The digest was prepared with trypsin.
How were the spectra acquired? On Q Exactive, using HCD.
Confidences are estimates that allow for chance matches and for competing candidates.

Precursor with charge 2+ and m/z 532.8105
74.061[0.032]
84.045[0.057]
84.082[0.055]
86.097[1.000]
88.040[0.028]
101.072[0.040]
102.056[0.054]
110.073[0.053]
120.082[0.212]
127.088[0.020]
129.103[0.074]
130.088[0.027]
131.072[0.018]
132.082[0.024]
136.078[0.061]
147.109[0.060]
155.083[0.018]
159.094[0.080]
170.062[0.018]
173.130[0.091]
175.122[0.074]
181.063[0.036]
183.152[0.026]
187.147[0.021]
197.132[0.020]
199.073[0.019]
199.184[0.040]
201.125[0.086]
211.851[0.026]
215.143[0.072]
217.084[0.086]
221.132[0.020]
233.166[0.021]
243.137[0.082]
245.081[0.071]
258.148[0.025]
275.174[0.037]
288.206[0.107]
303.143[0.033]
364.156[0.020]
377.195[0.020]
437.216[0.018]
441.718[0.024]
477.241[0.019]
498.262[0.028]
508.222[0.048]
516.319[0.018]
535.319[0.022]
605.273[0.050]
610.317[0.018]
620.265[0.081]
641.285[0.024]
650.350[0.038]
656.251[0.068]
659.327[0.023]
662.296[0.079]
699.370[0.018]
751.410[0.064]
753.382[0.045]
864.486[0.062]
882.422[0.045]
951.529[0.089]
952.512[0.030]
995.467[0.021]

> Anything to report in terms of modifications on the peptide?
Nope.

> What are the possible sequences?
ISLTDFIQK [99%]

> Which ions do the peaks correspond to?
imm. L/I = 86.097, imm. F = 120.082, a2 = 173.130, y8 = 951.529, b2 = 201.125, int. TD = 217.084, y1-H2O = 129.103, int. LT = 215.143, y6 = 751.410, y7 = 864.486, imm. Q-NH3 = 84.045, imm. K-NH3 = 84.082, imm. Q = 101.072, y5 = 650.350, y2 = 275.174, imm. T = 74.061, imm. D = 88.040, y1-NH3 = 130.088, y2-NH3 = 258.148, b6-H2O = 659.327, y4 = 535.319, int. LT-CO = 187.147, int. TDF = 364.156, int. LT-H2O = 197.132, int. LTDF = 477.241, int. TD-H2O = 199.073

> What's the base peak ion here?
m/z 86.097 is due to imm. L/I, that is, the immonium ion of leucine or isoleucine.

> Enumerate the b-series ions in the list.
b2.

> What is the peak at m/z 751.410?
m/z 751.410 = y6; the last 6 residues (TDFIQK), charge 1+.